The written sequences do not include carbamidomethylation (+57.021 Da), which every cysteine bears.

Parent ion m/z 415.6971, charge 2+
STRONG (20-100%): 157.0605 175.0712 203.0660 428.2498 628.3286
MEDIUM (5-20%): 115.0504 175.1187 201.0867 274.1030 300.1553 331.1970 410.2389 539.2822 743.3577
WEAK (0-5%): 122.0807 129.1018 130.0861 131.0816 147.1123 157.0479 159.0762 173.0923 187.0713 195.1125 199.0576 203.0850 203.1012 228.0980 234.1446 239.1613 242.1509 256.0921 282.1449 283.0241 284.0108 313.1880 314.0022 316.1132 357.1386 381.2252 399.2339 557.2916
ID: SDAEPPSK, secure
Precursor mass error: -2.5 ppm
Cleavages seen: 7 of 7
From protein: Beta-taxilin (TXLNB, Q8N3L3)
Position in protein: 569-576
Species: Homo sapiens
Neutral mass: 829.380 Da
Residues the ladder does not order: none
Labelled peaks:
mz,ion
129.1018,y1-H2O
130.0861,y1-NH3
147.1123,y1
159.0762,int DA-CO
173.0923,int AE-CO
175.0712,a2
187.0713,int DA
195.1125,int PP
201.0867,int AE
203.0660,b2
234.1446,y2
256.0921,b3-H2O
274.1030,b3
282.1449,int PPS
313.1880,y3-H2O
316.1132,int DAE
331.1970,y3
410.2389,y4-H2O
428.2498,y4
539.2822,y5-H2O
557.2916,y5
628.3286,y6
743.3577,y7

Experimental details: The sample analysed here came from Homo sapiens. Fragmentation = HCD.